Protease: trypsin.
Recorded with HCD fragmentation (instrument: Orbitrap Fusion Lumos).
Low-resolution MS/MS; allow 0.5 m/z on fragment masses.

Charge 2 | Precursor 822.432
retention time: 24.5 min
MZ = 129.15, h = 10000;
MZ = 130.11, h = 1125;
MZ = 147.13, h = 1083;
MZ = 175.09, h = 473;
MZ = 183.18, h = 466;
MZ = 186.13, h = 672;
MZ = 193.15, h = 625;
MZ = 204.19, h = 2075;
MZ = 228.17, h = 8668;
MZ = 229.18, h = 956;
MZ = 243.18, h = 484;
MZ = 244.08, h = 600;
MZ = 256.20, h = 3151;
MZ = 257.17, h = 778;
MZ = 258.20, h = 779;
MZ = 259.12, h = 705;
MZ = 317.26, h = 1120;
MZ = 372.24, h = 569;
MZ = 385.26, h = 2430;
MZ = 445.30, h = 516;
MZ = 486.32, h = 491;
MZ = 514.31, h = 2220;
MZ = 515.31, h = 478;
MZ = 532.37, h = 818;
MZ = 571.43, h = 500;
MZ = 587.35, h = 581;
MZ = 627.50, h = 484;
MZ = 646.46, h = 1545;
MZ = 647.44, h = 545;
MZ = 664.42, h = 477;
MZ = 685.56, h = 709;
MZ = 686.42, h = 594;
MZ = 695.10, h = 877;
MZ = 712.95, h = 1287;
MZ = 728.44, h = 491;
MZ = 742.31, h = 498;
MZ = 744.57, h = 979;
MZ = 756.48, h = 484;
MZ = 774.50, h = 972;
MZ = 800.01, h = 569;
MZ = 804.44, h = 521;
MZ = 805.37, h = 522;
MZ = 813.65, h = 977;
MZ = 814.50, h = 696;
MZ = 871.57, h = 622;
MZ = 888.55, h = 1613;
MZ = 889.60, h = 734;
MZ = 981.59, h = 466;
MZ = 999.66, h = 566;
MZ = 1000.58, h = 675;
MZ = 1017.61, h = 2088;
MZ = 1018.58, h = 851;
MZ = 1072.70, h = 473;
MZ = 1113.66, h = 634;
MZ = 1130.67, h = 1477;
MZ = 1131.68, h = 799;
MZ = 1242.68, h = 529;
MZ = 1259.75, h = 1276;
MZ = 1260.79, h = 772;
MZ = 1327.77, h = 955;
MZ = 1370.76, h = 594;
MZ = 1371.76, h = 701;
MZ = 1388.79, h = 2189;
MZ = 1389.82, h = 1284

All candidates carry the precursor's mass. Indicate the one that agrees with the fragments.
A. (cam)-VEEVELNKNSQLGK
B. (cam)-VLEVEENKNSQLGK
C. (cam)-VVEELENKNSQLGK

Result: C, (cam)-VVEELENKNSQLGK.

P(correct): 0.85
Annotated peaks: 129.15 (a1), 147.13 (y1), 186.13 (y2-H2O), 204.19 (y2), 228.17 (a2), 256.20 (b2), 317.26 (y3), 385.26 (b3), 445.30 (y4), 486.32 (a4), 514.31 (b4), 532.37 (y5), 627.50 (b5), 646.46 (y6), 647.44 (y6 M+1), 664.42 (b11²⁺), 695.10 (y12²⁺), 728.44 (a6), 744.57 (y13²⁺), 774.50 (y7), 813.65 (precursor-H2O²⁺), 871.57 (y8-NH3), 888.55 (y8), 889.60 (y8 M+1), 981.59 (b8-NH3), 999.66 (y9-H2O), 1000.58 (y9-NH3), 1017.61 (y9), 1018.58 (y9 M+1), 1113.66 (y10-NH3), 1130.67 (y10), 1131.68 (y10 M+1), 1242.68 (y11-NH3), 1259.75 (y11), 1260.79 (y11 M+1), 1327.77 (b11), 1370.76 (y12-H2O), 1371.76 (y12-NH3), 1388.79 (y12), 1389.82 (y12 M+1)